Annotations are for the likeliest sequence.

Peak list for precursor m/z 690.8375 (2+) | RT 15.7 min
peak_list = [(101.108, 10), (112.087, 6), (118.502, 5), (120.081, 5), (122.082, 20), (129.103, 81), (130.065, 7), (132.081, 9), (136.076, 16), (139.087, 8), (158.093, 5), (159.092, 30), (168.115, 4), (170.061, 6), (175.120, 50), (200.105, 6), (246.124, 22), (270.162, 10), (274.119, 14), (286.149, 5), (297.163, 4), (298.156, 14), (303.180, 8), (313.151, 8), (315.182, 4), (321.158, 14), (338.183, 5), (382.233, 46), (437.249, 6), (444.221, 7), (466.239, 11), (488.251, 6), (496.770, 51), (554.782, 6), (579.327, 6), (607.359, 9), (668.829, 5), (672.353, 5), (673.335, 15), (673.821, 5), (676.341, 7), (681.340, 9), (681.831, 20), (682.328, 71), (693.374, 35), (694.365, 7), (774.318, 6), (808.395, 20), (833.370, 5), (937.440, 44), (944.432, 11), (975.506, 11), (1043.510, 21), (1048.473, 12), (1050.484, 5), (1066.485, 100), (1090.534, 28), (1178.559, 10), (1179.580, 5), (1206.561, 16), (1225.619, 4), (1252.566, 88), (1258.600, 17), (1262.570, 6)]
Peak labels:
175.120: y1 +R
303.180: y2 +Q
466.239: y3 +Y
579.327: y4 +L
693.374: y5 +N
808.395: y6 +D
937.440: y7 +E
1066.485: y8 +E
1252.566: y9 +W
315.182: b2 +KW
444.221: b3 +E
1206.561: b9
158.093: y1-NH3
286.149: y2-NH3
676.341: y5-NH3
1048.473: y8-H2O
298.156: b2-NH3
101.108: a1
1178.559: a9
681.831: prec-H2O 2+
682.328: prec-NH3 2+
112.087: immonium R-NH3
136.076: immonium Y
159.092: immonium W
Call: KWEEDNLYQR (99%)
PTMs: none | Theoretical neutral mass: 1379.6470 Da | Matched intensity: 54% | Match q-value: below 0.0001 | Protein match: Isoleucine--tRNA ligase (ileS, A0A8S0W560) | Residues: 30-39 | Organism: Acididesulfobacillus acetoxydans | Observed mass: 1379.660 Da

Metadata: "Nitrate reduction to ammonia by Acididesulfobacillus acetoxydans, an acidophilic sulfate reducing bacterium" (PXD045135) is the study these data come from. Biological source: Acididesulfobacillus acetoxydans. The sample: strain: DSM 29876; material: cells; medium: anoxic basal medium with glycerol and yeast extract; time: mid-exponential phase; treatment: nitrate as electron acceptor (20 mM nitrate). The peptides come from proteins digested with trypsin. Tandem mass spectra were obtained on Orbitrap Exploris 480 by means of HCD fragmentation.